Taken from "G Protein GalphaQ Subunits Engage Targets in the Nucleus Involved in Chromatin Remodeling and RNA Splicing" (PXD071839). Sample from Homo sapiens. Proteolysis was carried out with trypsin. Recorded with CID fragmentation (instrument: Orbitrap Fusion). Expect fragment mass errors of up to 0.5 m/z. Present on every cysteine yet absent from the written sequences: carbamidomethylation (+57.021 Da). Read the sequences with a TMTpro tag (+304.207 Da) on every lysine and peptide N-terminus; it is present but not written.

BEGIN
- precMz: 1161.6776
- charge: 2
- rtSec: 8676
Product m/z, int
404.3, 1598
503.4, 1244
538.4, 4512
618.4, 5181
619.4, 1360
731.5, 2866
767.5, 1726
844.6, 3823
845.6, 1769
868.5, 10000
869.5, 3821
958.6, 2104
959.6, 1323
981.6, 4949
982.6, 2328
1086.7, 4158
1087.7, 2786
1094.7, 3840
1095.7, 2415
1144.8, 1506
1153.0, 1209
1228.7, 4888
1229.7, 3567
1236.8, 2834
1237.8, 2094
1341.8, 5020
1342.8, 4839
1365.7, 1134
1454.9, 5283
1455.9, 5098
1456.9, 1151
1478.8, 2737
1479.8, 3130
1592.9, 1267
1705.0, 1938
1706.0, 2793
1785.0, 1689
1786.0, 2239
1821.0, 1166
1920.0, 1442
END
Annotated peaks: 868.5 -> y5; 1454.9 -> b11; 618.4 -> b3; 1455.9 -> b11 isotope; 1341.8 -> b10; 981.6 -> y6; 1228.7 -> b9; 1342.8 -> b10 isotope; 538.4 -> y2; 1086.7 -> b7; 1094.7 -> y7; 844.6 -> b5; 869.5 -> y5 isotope; 1229.7 -> b9 isotope; 1479.8 -> y11 isotope; 731.5 -> b4; 1236.8 -> y9; 1087.7 -> b7 isotope; 1478.8 -> y11; 1095.7 -> y7 isotope; 982.6 -> y6 isotope; 1786.0 -> b14 isotope; 958.6 -> b6; 1237.8 -> y9 isotope; 1705.0 -> y13; 845.6 -> b5 isotope; 767.5 -> y4; 1785.0 -> b14; 404.3 -> b1; 619.4 -> b3 isotope; 959.6 -> b6 isotope; 503.4 -> b2; 1153.0 -> parent-H2O 2+
First choice: VVDLLNQAALITNDSK 0.99
Modifications: only the fixed ones | Formula: C90[13C]14H178N22[15N]4O32 | Calculated monoisotopic mass: 2321.3452 Da | Precursor error: -1.9 ppm | Intensity explained: 91% | Bond coverage: 12 of 15 | Species: Homo sapiens | Order not shown by the fragments: N13-D14, S15-K16